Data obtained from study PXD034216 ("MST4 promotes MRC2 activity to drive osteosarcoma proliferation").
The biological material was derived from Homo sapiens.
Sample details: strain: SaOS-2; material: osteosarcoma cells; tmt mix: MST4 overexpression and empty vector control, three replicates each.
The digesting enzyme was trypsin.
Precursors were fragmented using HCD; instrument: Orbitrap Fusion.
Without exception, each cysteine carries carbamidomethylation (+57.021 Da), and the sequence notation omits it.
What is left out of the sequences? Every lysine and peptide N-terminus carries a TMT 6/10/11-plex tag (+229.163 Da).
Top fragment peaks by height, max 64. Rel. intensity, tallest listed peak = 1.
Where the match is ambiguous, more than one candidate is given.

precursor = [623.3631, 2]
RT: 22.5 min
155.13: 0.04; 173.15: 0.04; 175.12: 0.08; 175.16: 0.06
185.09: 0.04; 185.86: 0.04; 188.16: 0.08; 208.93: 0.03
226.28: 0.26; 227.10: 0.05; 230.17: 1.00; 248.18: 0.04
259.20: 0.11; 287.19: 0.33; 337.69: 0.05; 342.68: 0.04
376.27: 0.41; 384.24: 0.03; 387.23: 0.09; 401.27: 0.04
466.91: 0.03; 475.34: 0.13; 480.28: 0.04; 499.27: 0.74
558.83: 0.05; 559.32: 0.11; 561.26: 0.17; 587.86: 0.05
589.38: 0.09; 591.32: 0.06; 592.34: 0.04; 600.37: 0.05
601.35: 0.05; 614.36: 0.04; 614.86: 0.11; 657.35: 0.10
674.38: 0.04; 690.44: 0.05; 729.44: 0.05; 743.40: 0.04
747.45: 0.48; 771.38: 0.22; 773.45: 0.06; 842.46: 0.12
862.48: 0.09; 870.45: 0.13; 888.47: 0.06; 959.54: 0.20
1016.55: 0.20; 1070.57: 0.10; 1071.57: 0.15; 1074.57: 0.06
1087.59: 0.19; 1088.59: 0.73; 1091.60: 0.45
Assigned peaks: y1 +K at 376.27, y2 +V at 475.34, y3 +N at 589.38, y4 +T at 690.44, y5 +G at 747.45, y6 +D at 862.48, y7 +P at 959.54, y7(2+) at 480.28, b1 +G at 287.19, b2 +P at 384.24, b3 +D at 499.27, b5 +GT at 657.35, b6 +N at 771.38, b7 +V at 870.45, y5-18 at 729.44, a1 at 259.20, a7 at 842.46, precursor-18(2+) at 614.36, precursor-17(2+) at 614.86, cleaved tag at 230.17
Leading candidate: GPDGTNVK
Estimated confidence: very strong, 99%
Calculated monoisotopic mass: 1244.7130 Da
Explained intensity: 55%
Bond coverage: 7 of 7
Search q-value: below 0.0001
Organism: Homo sapiens
Residues the ladder does not order: none